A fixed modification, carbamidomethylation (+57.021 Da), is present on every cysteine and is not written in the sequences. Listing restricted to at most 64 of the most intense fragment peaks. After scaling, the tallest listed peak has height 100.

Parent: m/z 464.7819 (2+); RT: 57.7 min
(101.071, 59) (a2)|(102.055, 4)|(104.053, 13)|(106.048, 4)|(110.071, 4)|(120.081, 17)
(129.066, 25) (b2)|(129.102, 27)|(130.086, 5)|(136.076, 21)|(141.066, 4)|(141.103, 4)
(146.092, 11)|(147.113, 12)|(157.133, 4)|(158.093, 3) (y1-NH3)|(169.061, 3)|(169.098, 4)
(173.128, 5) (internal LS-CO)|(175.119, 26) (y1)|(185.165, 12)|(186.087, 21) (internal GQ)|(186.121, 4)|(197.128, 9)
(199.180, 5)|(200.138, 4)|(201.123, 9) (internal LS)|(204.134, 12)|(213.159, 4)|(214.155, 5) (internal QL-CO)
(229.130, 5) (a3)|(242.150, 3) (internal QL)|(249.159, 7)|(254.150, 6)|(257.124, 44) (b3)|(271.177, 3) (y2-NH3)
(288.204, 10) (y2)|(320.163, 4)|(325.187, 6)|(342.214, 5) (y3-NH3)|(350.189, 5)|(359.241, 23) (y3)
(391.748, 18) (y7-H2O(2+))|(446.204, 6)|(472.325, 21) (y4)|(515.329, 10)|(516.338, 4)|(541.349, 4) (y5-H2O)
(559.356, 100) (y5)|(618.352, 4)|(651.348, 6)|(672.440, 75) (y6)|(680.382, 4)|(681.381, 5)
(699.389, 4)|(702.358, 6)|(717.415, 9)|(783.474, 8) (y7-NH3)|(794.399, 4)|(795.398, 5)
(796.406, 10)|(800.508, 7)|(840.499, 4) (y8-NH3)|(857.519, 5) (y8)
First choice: AGQLSLAIR (prob. 99%)
PTMs: none; Molecular formula: C40H73N13O12; Theoretical neutral mass: 927.5502 Da; Precursor mass error: -1.0 ppm; Explained intensity: 62%; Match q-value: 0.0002; Precursor neutral mass: 927.549 Da; Residues the ladder does not order: none

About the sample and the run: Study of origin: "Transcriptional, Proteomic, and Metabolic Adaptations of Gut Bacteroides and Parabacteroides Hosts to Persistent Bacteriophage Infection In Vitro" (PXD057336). The study asks how gut Bacteroides and Parabacteroides hosts adapt to persistent phage infection (crAss-like and other phages), allowing phage and host to coexist. Four phage-host pairs were serially co-cultured with phage, or without phage as controls, for 5 days in FAB medium, with 4 biological replicates each. Cell pellets and culture supernatants were collected at mid-log phase on day 5 for proteomics. The enzyme used for digestion was trypsin. Fragmentation: HCD; instrument: Orbitrap Exploris 480.